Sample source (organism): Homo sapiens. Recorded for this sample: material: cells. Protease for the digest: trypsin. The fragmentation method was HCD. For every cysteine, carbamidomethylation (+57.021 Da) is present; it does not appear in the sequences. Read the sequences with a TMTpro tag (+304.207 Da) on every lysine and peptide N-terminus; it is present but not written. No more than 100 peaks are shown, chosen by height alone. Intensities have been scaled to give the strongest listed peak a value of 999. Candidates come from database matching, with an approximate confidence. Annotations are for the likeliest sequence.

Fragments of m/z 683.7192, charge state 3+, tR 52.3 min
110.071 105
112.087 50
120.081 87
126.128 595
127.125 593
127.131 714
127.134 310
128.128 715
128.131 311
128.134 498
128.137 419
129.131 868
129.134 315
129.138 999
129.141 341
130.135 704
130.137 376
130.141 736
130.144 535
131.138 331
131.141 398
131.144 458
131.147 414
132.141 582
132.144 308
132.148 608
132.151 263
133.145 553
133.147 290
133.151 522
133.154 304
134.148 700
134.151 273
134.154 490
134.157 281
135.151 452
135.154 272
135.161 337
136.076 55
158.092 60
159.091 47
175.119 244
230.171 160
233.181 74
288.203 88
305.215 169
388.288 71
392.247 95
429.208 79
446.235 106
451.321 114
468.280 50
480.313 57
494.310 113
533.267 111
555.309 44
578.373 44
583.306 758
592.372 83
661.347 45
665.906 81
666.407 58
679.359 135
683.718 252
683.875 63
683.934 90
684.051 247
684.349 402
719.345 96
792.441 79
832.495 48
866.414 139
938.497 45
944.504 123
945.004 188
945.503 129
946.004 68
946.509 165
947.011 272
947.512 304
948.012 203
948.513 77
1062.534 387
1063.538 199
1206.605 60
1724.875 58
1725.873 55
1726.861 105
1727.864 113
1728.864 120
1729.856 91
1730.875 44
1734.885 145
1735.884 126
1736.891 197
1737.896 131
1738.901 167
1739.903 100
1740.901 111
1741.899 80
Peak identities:
129.14	reporter
129.13	reporter
130.14	reporter
128.13	reporter
127.13	reporter
130.14	reporter
134.15	reporter
132.15	reporter
126.13	reporter
127.13	reporter
132.14	reporter
133.15	reporter
130.14	reporter
133.15	reporter
128.13	reporter
134.15	reporter
131.14	reporter
135.15	reporter
128.14	reporter
131.15	reporter
131.14	reporter
1062.53	y9
130.14	reporter
129.14	reporter
135.16	reporter
131.14	reporter
129.13	reporter
128.13	reporter
127.13	reporter
132.14	reporter
133.15	reporter
133.15	reporter
134.16	reporter
134.15	reporter
135.15	reporter
132.15	reporter
683.72	parent+++
684.05	parent+++ 13C
175.12	y1
1063.54	y9 13C
305.22	cleaved tag
866.41	y7
494.31	b3++
533.27	y5
446.24	y4
719.35	y6
392.25	b1
120.08	imm(F)
592.37	b5++
665.91	b6++
429.21	y4-NH3
158.09	y1-NH3
666.41	b6++ 13C
136.08	imm(Y)
112.09	imm(R-NH3)
159.09	imm(W)
555.31	b2
Top candidate: SYKPVFWSPSSR (99%)
Modifications: only the fixed ones | Theoretical neutral mass: 2048.1340 Da | Protein match: Isoleucine--tRNA ligase, mitochondrial (IARS2, Q9NSE4) | Position in protein: 239-250 | Observed mass: 2048.136 Da | Residues whose order the peaks leave open: P4-V5, P9-S11